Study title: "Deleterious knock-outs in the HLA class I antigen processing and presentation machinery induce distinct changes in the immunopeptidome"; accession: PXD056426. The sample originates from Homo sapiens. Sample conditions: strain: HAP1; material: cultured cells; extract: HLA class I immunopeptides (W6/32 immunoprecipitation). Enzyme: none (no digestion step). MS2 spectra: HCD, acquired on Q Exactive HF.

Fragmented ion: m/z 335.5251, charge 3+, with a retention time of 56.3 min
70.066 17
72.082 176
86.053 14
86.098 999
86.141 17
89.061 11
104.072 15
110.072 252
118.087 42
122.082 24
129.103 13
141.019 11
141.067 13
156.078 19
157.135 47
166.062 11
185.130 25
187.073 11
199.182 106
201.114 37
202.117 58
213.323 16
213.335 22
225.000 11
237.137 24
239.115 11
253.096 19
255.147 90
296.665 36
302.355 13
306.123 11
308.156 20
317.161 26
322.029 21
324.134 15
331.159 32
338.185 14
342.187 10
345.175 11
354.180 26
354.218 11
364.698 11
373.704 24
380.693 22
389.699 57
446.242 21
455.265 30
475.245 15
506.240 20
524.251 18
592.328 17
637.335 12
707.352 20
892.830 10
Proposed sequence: LLADHTVHV (99%)
PTMs: none | Formula: C45H73N13O13 | Calculated mass: 1003.5451 Da | Mass error: +8.3 ppm | Share of listed intensity explained: 80% | Bond coverage: 8 of 8 | Neutral mass: 1003.553 Da
Explained peaks: 72.08 [immonium V], 86.10 [immonium L/I], 110.07 [immonium H], 118.09 [y1], 157.14 [int(LA-CO)], 185.13 [int(LA)], 187.07 [int(AD)], 199.18 [a2], 237.14 [y2-H2O], 239.12 [int(HT)], 253.10 [int(DH)], 255.15 [y2], 296.67 [y5++], 324.13 [int(ADH)], 338.19 [int(HTV)], 345.18 [y6-H2O++], 354.18 [y6++], 354.22 [y3], 380.69 [y7-H2O++], 389.70 [y7++], 446.24 [y8++], 455.27 [y4], 475.25 [int(HTVH)], 592.33 [y5], 707.35 [y6]